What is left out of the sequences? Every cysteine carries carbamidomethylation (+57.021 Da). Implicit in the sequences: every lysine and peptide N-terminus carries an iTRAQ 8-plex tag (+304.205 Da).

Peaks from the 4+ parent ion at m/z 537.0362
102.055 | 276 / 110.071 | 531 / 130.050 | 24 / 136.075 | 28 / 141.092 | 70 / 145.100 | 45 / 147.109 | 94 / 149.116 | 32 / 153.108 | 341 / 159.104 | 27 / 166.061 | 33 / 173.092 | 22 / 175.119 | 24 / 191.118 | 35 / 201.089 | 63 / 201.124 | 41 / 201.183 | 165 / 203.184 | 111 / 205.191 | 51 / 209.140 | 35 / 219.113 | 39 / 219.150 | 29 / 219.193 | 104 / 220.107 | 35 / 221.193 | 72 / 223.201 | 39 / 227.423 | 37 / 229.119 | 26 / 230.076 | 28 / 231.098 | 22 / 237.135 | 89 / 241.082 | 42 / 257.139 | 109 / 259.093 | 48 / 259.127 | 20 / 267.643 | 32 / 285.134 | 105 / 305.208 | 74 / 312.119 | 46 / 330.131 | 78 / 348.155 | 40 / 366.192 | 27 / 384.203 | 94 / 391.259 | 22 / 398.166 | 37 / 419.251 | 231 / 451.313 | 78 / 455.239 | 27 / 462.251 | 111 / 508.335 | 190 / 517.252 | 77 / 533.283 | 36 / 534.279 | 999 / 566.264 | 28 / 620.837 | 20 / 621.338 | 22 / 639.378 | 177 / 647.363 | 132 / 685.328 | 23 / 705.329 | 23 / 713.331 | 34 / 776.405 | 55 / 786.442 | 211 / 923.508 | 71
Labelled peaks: 102.06 is imm E; 110.07 is imm H; 191.12 is internal AF-CO; 219.11 is internal AF; 237.14 is internal VH; 257.14 is internal HF-CO; 285.13 is internal HF; 305.21 is cleaved tag; 348.16 is internal EAF; 384.20 is internal FVH; 391.26 is a1; 419.25 is b1; 451.31 is y1; 455.24 is internal AFVH; 462.25 is y5++; 508.34 is y2; 517.25 is b2-NH3; 534.28 is b2; 620.84 is y8++; 621.34 is y8++ isotope; 639.38 is y3; 647.36 is b3; 776.41 is b4; 786.44 is y4; 923.51 is y5
Peptide: NDLEEAFVHFMGK (confidence 99%)
Modified residues: only the fixed ones; Molecular formula: C83[13C]14H149N23[15N]2O27S; Monoisotopic mass: 2144.1186 Da; Precursor error: -1.3 ppm; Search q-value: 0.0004

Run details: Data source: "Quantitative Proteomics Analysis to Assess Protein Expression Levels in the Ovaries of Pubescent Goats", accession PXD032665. The specimen is from Capra hircus. Sample conditions: strain: Anhui white goat; material: ovary; itraq mix: prepubertal and pubertal ovaries. Proteolytic enzyme: trypsin. The instrument used was Q Exactive HF.